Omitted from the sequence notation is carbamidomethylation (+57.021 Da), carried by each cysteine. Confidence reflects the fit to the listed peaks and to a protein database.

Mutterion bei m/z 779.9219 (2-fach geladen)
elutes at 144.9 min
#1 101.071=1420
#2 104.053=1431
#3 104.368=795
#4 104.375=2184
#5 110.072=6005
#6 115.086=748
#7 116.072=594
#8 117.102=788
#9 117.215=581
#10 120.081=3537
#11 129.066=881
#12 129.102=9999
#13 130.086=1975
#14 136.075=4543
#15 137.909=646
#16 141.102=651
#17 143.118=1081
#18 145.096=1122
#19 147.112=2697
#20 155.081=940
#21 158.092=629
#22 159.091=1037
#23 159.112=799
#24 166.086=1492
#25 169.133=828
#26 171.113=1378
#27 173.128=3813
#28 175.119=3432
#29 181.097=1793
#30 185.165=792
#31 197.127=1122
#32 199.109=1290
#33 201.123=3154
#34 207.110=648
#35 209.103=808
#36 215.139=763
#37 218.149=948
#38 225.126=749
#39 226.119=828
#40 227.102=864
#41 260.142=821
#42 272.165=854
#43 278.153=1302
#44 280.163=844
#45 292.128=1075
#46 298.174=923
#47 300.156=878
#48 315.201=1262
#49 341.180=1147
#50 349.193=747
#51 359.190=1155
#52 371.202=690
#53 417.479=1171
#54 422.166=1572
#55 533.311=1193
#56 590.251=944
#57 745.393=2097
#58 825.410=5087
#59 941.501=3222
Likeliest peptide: SLASMKPVPDLAAMK [99%]
Modifications: none | Formula: C68H119N17O20S2 | Calculated mass: 1557.8259 Da | Share of listed intensity explained: 38% | Bonds covered: 9 of 14 | Protein match: ABC transporter, substrate-binding protein, family 7 (L490_1519, A0ABR4RAT5) | Position in protein: 148-162 | Organism: Bordetella bronchiseptica | Neutral mass: 1557.829 Da | Stretches of unproven order: S1-L2, M5-K6, P7-V8, P9-D10, L11-A12
Peak annotations: imm. M (104.053) | y1-H2O (129.102) | y1-NH3 (130.086) | y1 (147.112) | a2 (173.128) | b2 (201.123) | y2-H2O (260.142) | b3 (272.165) | y2 (278.153) | int(DLA) (300.156) | b4-H2O (341.180) | y3 (349.193) | b4 (359.190) | y5 (533.311) | y7 (745.393) | y9 (941.501)

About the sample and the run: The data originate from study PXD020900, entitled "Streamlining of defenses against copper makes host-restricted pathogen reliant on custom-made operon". Organism of origin: Bordetella bronchiseptica. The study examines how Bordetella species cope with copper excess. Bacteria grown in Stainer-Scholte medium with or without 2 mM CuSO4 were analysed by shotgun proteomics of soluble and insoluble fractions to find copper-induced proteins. Experimental condition: material: cells; medium: Stainer-Scholte medium. Protease used: trypsin. Data acquired on Q Exactive.